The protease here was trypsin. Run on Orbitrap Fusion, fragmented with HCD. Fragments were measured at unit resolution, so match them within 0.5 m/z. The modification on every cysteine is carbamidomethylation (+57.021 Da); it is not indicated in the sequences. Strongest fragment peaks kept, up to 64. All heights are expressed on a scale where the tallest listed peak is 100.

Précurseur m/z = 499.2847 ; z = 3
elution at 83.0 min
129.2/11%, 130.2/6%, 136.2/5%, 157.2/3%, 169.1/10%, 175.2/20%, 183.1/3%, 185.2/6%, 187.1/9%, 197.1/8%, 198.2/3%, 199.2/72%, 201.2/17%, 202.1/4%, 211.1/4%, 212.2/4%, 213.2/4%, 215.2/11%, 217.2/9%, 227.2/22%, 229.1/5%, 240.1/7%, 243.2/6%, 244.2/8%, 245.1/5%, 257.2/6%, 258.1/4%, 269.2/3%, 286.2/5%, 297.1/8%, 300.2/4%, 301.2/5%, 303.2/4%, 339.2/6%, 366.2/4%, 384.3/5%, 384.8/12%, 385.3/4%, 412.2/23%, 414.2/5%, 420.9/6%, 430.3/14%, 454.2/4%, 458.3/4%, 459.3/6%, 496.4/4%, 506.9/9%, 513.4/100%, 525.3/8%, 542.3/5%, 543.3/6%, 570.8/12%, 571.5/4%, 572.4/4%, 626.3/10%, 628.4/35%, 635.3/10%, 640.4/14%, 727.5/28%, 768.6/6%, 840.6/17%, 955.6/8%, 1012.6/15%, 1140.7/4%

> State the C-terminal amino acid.
Residue: arginine (R).

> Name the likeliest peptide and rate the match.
{"LLEGAGDLVDPLKR": "almost certain, 99%"}

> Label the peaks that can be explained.
157.2 is y1-H2O | 175.2 is y1 | 199.2 is a2 | 227.2 is b2 | 257.2 is y4++ | 286.2 is y2-NH3 | 303.2 is y2 | 420.9 is y7++ | 496.4 is y4-NH3 | 506.9 is y9++ | 513.4 is y4 | 542.3 is y10++ | 570.8 is y11++ | 626.3 is y12-H2O++ | 628.4 is y5 | 635.3 is y12++ | 727.5 is y6 | 840.6 is y7 | 955.6 is y8 | 1012.6 is y9 | 1140.7 is y11

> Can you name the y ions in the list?
y1, y2, y4, y5, y6, y7, y8, y9, y10, y11 and y12.

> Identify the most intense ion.
The peak at m/z 513.4 belongs to y4, i.e. the last 4 residues (PLKR), charge 1+.

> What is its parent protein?
ABC transporter domain-containing protein (AB1Y20_015341, A0AB34K0K0), residues 462 to 475.

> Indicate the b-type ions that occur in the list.
b2.